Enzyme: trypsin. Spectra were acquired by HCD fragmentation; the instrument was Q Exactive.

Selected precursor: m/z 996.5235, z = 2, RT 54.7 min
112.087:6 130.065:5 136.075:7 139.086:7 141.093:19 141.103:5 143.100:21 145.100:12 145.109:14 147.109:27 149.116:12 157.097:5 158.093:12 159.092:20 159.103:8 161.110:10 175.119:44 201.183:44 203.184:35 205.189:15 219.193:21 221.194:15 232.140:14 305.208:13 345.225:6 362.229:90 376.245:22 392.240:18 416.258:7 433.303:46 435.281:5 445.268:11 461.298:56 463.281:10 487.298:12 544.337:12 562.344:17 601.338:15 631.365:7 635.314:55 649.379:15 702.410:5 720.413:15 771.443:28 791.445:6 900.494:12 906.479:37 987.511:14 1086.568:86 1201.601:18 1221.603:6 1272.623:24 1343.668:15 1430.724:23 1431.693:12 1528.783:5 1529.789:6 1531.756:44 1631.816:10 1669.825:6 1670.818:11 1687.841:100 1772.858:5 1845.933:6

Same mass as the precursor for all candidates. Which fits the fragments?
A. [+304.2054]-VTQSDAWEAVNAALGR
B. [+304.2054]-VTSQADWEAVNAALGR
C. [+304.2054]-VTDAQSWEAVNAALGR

B. Matched b and y ions stand at 13 for A, 15 for B and 11 for C.

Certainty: very strong
Peak assignments:
y1 +R: 175.119
y2 +G: 232.140
y3 +L: 345.225
y4 +A: 416.258
y5 +A: 487.298
y6 +N: 601.338
y8 +AV: 771.443
y9 +E: 900.494
y10 +W: 1086.568
y11 +D: 1201.601
y12 +A: 1272.623
b4: 720.413
b5 +A: 791.445
b6 +D: 906.479
b8 +WE: 1221.603
y1-NH3: 158.093
b4-H2O: 702.410
precursor-H2O(2+): 987.511
immonium R-NH3: 112.087
immonium W: 159.092